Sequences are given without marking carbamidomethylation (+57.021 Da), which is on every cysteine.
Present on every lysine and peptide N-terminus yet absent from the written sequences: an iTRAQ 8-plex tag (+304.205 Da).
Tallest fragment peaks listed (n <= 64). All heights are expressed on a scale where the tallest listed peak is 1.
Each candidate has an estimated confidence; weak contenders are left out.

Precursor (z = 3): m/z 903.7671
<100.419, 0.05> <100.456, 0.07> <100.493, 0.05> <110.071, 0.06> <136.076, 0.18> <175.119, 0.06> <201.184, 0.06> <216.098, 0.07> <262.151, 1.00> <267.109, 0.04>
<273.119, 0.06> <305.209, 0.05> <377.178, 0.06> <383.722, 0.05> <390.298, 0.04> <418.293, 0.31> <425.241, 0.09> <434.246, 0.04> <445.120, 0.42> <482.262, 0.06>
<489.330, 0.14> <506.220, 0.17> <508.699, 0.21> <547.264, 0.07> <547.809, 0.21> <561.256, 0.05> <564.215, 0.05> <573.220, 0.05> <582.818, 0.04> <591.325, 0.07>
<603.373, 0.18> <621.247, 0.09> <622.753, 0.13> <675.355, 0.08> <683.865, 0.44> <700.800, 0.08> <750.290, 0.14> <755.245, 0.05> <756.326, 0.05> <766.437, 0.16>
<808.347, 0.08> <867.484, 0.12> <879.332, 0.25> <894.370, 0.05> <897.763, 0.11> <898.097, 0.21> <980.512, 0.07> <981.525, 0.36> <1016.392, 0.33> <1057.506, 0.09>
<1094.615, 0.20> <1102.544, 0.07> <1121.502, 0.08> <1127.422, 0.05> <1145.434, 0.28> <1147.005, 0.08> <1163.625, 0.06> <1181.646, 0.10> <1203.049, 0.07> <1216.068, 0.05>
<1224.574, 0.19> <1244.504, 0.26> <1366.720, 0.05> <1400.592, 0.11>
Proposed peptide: LANYTNLSQGVVEHEEDEDSR (99%)
Modified residues: only the fixed ones; Calculated mass: 2708.2832 Da; Mass error: -1.4 ppm; Backbone bonds with an ion: 20 of 20; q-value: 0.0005; Neutral mass: 2708.279 Da; Order taken from the database: none
Fragment assignments:
Imm-H	110.071
Imm-Y	136.076
y1	175.119
internal-TN	216.098
y2	262.151
internal-EH	267.109
internal-SQG	273.119
whole tag	305.209
y3	377.178
a1	390.298
b1	418.293
b2	489.330
y4	506.220
y8^2	508.699
y9-H2O^2	564.215
y9^2	573.220
b3	603.373
y5	621.247
y10^2	622.753
y12^2	700.800
y6	750.290
b4	766.437
y14^2	808.347
b5	867.484
y7	879.332
precursor-H2O^3	897.763
precursor-NH3^3	898.097
b15^2	980.512
b6	981.525
y8	1016.392
b7	1094.615
b17^2	1102.544
y9-H2O	1127.422
y9	1145.434
b8	1181.646
b19-NH3^2	1216.068
b19^2	1224.574
y10	1244.504
b10	1366.720
y12	1400.592

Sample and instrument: Derived from Rattus rattus. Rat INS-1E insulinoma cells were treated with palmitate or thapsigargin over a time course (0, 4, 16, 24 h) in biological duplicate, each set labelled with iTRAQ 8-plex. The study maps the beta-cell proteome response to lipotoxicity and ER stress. Recorded for this sample: material: INS-1E insulinoma cells; strain: INS-1E. Proteins were proteolysed with trypsin. Fragment spectra were generated by HCD and measured on LTQ Orbitrap Velos.